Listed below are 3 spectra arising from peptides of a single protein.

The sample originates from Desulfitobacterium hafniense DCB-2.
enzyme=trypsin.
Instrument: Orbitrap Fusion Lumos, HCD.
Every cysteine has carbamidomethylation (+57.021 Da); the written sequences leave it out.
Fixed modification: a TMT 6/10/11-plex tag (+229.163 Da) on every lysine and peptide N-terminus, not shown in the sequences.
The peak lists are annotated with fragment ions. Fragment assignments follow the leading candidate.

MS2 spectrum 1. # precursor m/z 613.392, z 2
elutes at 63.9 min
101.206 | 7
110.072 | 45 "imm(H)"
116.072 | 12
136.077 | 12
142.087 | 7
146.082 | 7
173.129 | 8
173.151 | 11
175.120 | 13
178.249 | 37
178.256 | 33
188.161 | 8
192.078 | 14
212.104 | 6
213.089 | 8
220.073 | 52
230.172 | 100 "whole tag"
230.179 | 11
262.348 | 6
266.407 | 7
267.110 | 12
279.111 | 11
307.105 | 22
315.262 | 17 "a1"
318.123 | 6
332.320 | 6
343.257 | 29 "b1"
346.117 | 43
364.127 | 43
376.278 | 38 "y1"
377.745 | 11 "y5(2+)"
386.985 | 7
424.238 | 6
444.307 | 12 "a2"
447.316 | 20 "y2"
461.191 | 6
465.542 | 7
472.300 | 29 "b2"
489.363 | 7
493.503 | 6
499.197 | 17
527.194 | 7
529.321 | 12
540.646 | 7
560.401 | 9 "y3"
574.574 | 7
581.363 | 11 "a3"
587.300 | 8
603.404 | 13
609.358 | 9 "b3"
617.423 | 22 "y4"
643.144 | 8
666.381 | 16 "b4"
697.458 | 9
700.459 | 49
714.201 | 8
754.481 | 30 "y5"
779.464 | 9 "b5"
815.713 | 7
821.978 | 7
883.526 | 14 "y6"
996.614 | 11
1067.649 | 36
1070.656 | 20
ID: LQ[+0.9840]HGLAK
Est. probability: 99%

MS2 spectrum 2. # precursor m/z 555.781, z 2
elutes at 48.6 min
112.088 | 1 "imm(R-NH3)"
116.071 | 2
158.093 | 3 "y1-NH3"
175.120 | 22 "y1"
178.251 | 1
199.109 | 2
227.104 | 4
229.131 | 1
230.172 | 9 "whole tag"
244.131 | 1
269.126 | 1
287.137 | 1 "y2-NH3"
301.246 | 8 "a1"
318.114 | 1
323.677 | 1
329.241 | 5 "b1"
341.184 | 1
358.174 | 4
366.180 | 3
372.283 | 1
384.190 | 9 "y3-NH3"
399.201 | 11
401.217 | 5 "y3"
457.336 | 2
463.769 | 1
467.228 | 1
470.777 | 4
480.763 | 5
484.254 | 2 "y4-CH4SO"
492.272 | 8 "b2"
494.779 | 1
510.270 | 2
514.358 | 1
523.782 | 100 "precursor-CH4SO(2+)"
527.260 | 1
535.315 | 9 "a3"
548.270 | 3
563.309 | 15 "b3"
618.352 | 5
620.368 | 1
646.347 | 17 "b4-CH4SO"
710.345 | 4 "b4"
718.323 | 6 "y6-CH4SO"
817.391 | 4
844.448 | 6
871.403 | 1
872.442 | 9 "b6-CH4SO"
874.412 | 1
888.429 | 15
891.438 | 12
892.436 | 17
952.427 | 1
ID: VM[+31.9898]AM[+15.9949]PER
Est. probability: 90%

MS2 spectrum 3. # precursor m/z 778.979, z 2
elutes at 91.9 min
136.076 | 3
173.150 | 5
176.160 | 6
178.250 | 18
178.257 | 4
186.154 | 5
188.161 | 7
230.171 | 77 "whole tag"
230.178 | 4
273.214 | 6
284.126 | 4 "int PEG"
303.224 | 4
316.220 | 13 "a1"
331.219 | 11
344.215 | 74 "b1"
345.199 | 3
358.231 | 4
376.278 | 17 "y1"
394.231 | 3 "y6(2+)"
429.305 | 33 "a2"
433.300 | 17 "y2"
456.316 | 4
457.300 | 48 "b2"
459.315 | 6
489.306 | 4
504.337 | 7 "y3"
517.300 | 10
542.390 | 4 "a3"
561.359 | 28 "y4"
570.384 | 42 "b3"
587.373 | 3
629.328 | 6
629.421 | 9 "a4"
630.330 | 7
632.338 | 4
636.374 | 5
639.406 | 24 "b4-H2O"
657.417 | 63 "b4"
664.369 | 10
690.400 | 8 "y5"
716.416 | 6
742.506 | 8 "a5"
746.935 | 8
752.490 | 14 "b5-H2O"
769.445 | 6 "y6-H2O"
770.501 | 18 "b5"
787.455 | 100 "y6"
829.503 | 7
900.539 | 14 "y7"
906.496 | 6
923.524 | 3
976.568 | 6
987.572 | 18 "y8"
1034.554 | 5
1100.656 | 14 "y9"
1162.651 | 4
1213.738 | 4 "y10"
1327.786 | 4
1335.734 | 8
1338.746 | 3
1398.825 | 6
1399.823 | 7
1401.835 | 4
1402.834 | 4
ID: NILSLPEGAGK
Est. probability: 99%

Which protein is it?
Electron transfer flavoprotein alpha/beta-subunit (Dhaf_2775, B8FX80).

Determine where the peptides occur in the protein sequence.
NILSLPEGAGK (51-61), VMAMPER (257-263), LQHGLAK (422-428).

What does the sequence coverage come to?
The covered part amounts to 25 of 428 residues (6%).